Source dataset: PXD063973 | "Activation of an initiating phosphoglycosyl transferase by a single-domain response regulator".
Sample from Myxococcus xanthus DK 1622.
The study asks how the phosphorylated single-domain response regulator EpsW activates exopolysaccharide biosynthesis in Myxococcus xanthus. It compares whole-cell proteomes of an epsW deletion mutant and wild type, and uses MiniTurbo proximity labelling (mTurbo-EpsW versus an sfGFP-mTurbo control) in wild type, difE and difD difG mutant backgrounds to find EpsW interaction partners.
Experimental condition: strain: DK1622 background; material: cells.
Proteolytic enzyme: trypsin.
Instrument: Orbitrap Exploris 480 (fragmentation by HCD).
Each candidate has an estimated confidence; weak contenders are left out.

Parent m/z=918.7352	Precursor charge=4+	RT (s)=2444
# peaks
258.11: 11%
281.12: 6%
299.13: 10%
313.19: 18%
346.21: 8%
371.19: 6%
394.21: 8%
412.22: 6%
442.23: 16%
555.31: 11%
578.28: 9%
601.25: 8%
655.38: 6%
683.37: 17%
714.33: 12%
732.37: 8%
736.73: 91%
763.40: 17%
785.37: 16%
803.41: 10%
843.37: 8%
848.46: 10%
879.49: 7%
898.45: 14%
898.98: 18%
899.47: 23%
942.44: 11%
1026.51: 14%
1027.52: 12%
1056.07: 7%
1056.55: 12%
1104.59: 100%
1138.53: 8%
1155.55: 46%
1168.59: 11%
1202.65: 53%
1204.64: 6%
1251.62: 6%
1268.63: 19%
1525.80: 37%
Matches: {"NVVEIDDLQEIPVPGGSITGLPFLGEHSDLAIQAK": "highly likely, 90%"}
Modifications: none
Elemental formula: C164H263N41O54
Calculated monoisotopic mass: 3670.9094 Da
Precursor error: +0.6 ppm
Residues whose order the peaks leave open: N1-V3, P12-V13, G15-I18, G20-L21, P22-L24, E26-I32, Q33-K35
Matched peaks: 1104.59 (y(22)(2+)), 736.73 (y(22)(3+)), 1202.65 (y(24)(2+)), 1155.55 (b(10)), 1525.80 (y(14)), 1268.63 (b(11)), 898.98 (y(17)(2+)), 313.19 (b(3)), 763.40 (y(14)(2+)), 785.37 (b(7)), 442.23 (b(4)), 898.45 (b(8)), 1026.51 (b(9)), 555.31 (b(5)), 1168.59 (y(11)), 258.11 (internal QE), 299.13 (internal PGGS), 848.46 (y(16)(2+)), 346.21 (y(3)), 1138.53 (b(10)-17), 1056.07 (y(21)(2+)), 412.22 (internal PGGSI), 1251.62 (b(11)-17), 371.19 (y(10)(3+))